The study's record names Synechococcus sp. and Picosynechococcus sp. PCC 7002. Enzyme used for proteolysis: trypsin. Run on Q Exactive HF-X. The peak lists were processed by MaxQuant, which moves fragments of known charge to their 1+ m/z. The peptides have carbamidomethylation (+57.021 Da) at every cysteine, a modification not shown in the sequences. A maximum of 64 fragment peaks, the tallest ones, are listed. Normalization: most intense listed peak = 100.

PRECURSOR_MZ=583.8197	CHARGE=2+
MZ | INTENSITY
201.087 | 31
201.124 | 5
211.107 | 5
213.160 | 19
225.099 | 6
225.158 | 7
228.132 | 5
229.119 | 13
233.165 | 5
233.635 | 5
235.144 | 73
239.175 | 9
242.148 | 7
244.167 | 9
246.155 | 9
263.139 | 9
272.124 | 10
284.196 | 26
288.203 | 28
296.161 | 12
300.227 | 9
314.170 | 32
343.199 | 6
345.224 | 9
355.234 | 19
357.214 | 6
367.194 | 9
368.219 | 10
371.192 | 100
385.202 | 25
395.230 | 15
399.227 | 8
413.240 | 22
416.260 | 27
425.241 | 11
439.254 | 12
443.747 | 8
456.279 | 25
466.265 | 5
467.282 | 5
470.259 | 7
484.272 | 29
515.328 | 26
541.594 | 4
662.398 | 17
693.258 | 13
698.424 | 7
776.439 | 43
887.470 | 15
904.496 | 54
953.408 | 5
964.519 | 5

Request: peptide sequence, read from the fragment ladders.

Neutral precursor mass: 1165.625 Da, from m/z 583.8197 at charge 2+.

For the y series, read from the C-terminus and start from water plus a proton (19.018):
y2 246.155: +227.137 = a gap consistent with A + R, or L/I + N, or Q + V
y3 345.224: +99.069 = V
y4 416.260: +71.036 = A
y5 515.328: +99.068 = V
y6 662.398: +147.070 = F
y7 776.439: +114.041 = N
y8 904.496: +128.057 = Q
Step from the last y ion to MH+: 262.14 = a gap consistent with V + Y

Putting the steps together: {262.14}QNFVAV{227.137}. This is not a full sequence.

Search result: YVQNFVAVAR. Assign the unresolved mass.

Gap 262.14 -> YV (262.132)
Gap 227.137 -> AR (227.138)
Peptide mass: 1165.624 Da (calculated).

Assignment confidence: firm
What each peak is:
  235.14 a(2)
  242.15 AVA internal
  246.16 y(2)
  263.14 b(2)
  345.22 y(3)
  416.26 y(4)
  515.33 y(5)
  662.40 y(6)
  776.44 y(7)
  887.47 y(8)-NH3
  904.50 y(8)